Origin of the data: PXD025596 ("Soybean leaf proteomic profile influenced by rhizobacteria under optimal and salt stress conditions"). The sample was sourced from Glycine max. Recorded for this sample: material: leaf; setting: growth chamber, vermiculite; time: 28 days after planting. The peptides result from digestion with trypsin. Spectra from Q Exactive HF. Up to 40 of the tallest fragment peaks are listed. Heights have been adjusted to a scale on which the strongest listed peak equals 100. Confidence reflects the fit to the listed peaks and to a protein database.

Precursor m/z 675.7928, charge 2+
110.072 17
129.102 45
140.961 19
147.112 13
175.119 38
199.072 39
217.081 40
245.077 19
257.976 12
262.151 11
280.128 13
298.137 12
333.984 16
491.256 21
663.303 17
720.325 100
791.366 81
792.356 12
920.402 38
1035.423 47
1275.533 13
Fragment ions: {"720.325": "y7", "791.366": "y8", "1035.423": "y10", "217.081": "b2", "199.072": "b2-H2O", "920.402": "y9", "175.119": "y1", "491.256": "y4", "245.077": "internal DE", "663.303": "y6", "298.137": "b3-H2O", "262.151": "y2"}
Candidate: ESVDEAGGDQTSR
Posterior probability: 99%
Chemical formula: C51H83N17O26; Mass error: +1.1 ppm; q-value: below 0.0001; Taxon: Glycine max; Precursor neutral mass: 1349.571 Da; Residues whose order the peaks leave open: E1-S2, G8-D9, Q10-T11